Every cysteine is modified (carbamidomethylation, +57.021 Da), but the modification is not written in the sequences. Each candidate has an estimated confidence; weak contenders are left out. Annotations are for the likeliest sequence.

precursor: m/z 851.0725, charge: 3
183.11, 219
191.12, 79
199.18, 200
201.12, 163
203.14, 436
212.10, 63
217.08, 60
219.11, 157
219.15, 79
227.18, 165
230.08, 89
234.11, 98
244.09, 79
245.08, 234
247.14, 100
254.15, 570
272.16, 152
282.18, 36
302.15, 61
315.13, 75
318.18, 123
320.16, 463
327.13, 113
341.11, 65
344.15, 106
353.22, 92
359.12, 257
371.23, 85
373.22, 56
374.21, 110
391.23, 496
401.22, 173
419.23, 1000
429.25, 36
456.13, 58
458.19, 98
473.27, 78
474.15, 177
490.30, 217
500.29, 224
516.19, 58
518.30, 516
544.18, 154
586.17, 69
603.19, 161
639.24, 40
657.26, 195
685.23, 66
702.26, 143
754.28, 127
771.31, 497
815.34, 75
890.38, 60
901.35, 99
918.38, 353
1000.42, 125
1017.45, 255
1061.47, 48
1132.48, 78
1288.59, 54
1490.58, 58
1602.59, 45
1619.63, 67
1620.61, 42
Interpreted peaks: 419.23 = b4, 254.15 = b3-H2O, 518.30 = b5, 391.23 = a4, 320.16 = int. TAF, 203.14 = y2, 359.12 = int. DEN, 500.29 = b5-H2O, 183.11 = b2-H2O, 490.30 = a5, 474.15 = int. DEND, 201.12 = b2, 544.18 = int. PNDGC, 272.16 = b3, 318.18 = int. AFV, 327.13 = int. PND, 344.15 = int. VDE, 458.19 = int. VDEN, 341.11 = int. DEN-H2O, 302.15 = int. TAF-H2O, 1288.59 = b12, 1061.47 = b10
Likeliest peptide: VTAFVPNDGCLNFVDENDEVLLA
Conf.: strong, 90%
Could also be: none found
Modifications: only the fixed ones | Error: +0.3 ppm | Observed mass: 2550.196 Da

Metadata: Derived from Verticillium dahliae JR2. The study examines how the transcription factor Vta3 of the tomato wilt fungus Verticillium dahliae controls virulence genes and the regulator Mtf1. For proteomics, GFP-Trap pull-downs from the wild type, a free-GFP strain and a Vta3-GFP strain tested whether Mtf1 co-purifies with Vta3. Mycelium grown 5 days in potato dextrose medium; protein extraction, GFP-Trap agarose pull-down, chloroform-methanol extraction, trypsin digest with RapiGest, StageTip cleanup; nanoLC-MS/MS on Q Exactive HF (HCD), MaxQuant/Perseus label-free analysis. Sample conditions: strain: JR2; material: mycelium; medium: potato dextrose medium; time: 5 days growth; extract: GFP-Trap pull-down eluate. The protease used was trypsin. Mass spectrometer used: Q Exactive HF. Multiply charged fragments may be listed at their singly charged m/z, since the data were charge-deconvoluted.